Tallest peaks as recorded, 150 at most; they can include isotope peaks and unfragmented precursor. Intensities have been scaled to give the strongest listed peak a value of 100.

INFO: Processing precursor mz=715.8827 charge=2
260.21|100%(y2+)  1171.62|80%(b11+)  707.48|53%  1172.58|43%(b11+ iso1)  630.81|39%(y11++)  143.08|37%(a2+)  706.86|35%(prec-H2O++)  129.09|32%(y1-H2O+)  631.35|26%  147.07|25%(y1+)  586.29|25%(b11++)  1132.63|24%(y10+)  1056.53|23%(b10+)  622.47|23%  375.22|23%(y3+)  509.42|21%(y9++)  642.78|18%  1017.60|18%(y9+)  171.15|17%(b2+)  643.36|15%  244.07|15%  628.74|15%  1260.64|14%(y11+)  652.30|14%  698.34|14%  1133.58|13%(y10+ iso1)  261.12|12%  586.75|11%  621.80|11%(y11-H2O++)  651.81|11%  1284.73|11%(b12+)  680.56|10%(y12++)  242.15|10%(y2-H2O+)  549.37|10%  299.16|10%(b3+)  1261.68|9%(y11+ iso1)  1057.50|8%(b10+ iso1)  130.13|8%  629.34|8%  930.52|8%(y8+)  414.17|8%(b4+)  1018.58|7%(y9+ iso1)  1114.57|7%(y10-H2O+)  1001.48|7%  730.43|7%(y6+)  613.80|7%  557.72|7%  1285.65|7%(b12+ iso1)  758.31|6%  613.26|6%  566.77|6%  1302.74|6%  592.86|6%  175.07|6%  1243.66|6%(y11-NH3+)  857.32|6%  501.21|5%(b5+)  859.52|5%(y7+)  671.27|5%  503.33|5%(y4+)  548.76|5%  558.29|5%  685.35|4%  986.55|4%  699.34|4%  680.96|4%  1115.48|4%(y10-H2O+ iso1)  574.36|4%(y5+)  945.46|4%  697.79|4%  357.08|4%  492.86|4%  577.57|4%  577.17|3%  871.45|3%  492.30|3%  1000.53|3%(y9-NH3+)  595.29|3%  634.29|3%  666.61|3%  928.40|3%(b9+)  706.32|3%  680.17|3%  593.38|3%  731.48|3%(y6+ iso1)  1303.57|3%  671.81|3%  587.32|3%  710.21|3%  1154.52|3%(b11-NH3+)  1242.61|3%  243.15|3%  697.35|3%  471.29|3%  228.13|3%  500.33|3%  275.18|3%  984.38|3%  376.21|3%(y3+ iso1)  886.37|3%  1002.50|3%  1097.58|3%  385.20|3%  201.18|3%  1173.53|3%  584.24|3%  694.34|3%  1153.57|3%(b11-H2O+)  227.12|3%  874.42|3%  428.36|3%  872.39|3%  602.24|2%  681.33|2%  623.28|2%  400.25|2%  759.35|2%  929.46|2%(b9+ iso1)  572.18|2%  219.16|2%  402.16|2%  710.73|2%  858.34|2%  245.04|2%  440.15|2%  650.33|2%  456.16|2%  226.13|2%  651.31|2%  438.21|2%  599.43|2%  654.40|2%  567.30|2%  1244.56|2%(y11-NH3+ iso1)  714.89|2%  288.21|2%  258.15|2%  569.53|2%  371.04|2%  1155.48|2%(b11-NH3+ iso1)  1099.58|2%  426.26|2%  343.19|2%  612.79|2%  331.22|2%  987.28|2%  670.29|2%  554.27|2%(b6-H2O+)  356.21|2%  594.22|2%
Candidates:
- AVQDSAERAKDLK, 99%
Molecular formula: C59H103N19O22
Monoisotopic mass: 1429.7525 Da
Error: -1.2 ppm
Explained intensity: 58%
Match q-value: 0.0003
Protein: Periplakin (PPL, O60437)
Position in protein: 538-550
Observed mass: 1429.751 Da

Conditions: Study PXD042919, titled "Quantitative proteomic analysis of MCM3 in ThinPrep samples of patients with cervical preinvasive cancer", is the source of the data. The sample under study is from Homo sapiens. Recorded for this sample: material: cervical cytology cells (ThinPrep liquid-based sample); method: Orbitrap Fusion Lumos, DDA. Digestion protease: trypsin. MS2 resolution: low (0.5 m/z tolerance).